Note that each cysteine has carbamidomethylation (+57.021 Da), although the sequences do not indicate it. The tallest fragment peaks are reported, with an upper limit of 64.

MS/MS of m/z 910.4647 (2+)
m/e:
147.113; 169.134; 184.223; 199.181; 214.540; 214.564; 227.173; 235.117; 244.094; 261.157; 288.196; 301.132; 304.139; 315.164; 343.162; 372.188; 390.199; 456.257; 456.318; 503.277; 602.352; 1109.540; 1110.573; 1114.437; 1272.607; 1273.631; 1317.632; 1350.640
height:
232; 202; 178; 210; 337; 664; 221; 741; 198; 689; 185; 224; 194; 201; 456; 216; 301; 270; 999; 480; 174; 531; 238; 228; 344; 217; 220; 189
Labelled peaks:
147.113 y(1) +K
261.157 y(3) +GG
390.199 y(4) +E
503.277 y(5) +L
602.352 y(6) +V
1109.540 y(10)
1272.607 y(11) +Y
227.173 b(2) +IL
1317.632 b(11)
372.188 y(4)-H2O
199.181 a(2)
244.094 internal EGG
Potential peptides:
1) ILSPHYSEYQVLEGGK: near certain, 99%
Modified residues: none
Explained intensity: 41%
Cleavages seen: 8 of 15
Protein match: KanY protein (A4S10_03888, A0A045J8E2)
Position in protein: 33-48
Protein's organism: Mycobacterium tuberculosis
Neutral mass: 1818.915 Da

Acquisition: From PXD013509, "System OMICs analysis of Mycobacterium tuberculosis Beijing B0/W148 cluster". Sample: Mycobacterium tuberculosis. Proteolysis was carried out with trypsin. Analysis was carried out on Q Exactive.